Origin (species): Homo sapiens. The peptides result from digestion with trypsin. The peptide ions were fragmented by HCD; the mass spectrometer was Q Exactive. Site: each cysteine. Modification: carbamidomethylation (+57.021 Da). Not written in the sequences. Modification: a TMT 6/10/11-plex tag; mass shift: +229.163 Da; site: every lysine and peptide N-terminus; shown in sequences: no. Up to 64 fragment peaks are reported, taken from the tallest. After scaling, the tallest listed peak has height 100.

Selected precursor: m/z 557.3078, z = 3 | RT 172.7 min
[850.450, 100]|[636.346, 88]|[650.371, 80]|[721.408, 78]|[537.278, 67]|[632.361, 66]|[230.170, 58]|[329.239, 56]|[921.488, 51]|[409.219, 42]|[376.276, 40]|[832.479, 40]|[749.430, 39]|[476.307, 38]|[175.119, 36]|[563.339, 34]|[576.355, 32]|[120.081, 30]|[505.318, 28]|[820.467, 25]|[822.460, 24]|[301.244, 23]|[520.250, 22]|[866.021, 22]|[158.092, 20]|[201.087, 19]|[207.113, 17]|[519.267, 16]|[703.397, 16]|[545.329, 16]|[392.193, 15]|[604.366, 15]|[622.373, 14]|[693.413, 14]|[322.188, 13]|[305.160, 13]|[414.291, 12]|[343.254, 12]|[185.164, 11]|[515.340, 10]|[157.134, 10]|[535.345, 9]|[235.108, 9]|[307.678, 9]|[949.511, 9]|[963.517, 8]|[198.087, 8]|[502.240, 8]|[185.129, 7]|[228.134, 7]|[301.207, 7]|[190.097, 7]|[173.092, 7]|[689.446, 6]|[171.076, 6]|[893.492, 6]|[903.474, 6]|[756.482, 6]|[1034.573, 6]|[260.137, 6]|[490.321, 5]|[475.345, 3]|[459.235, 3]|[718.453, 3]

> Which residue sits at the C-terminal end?
R (arginine).

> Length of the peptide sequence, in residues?
13 residues.

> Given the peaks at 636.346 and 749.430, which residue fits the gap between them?
The separation is 113.084, consistent with leucine or isoleucine (L/I) at residue mass 113.084.

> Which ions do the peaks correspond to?
175.119 y1, 322.188 y2, 409.219 y3, 537.278 y4, 636.346 y5, 749.430 y6, 820.467 y7, 949.511 y8, 329.239 b1, 476.307 b2, 563.339 b3, 650.371 b4, 721.408 b5, 850.450 b6, 921.488 b7, 1034.573 b8, 158.092 y1-NH3, 305.160 y2-NH3, 392.193 y3-NH3, 519.267 y4-H2O, 520.250 y4-NH3, 260.137 y4-H2O++, 545.329 b3-H2O, 632.361 b4-H2O, 703.397 b5-H2O, 903.474 b7-H2O, 301.244 a1, 535.345 a3, 622.373 a4, 693.413 a5, 822.460 a6, 893.492 a7, 157.134 internal-AL-CO, 173.092 internal-AE-CO, 185.129 internal-AL, 201.087 internal-AE, 207.113 internal-FS-CO, 228.134 internal-VQ, 235.108 internal-FS, 120.081 F immonium, 230.170 whole tag

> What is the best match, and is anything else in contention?
VFSSAEALVQSFR, probability 99%

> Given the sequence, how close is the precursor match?
A theoretical m/z of 557.3085 puts the error at -1.3 ppm.

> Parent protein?
Ubiquitin-protein ligase E3A (UBE3A, Q05086), residues 156 to 168.

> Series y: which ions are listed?
y1, y2, y3, y4, y5, y6, y7 and y8.